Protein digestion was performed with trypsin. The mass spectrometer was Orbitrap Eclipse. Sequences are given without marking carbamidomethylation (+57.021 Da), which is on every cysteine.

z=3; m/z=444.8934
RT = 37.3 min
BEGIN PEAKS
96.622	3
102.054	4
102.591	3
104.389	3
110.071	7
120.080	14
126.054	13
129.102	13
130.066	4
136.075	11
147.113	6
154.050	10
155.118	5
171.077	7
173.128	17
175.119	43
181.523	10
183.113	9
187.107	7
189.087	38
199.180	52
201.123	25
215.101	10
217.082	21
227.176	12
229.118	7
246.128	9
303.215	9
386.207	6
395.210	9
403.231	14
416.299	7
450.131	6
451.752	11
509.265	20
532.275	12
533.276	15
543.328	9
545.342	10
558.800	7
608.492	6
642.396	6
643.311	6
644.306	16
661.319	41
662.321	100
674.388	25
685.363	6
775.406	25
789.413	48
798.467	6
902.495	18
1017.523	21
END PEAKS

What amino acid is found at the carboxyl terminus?
R (arginine).

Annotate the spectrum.
ion	m/z
y1 +R	175.119
y2 +K	303.215
y3 +I	416.299
y4 +E	545.342
y5 +E	674.388
y6 +D	789.413
y6++	395.210
y7 +L	902.495
y7++	451.752
y8 +D	1017.523
y8++	509.265
y9++ +V	558.800
b2 +SE	217.082
y6-H2O++	386.207
a2	189.087
immonium E	102.054

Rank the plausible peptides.
- SEVDLDEEIKR (confident)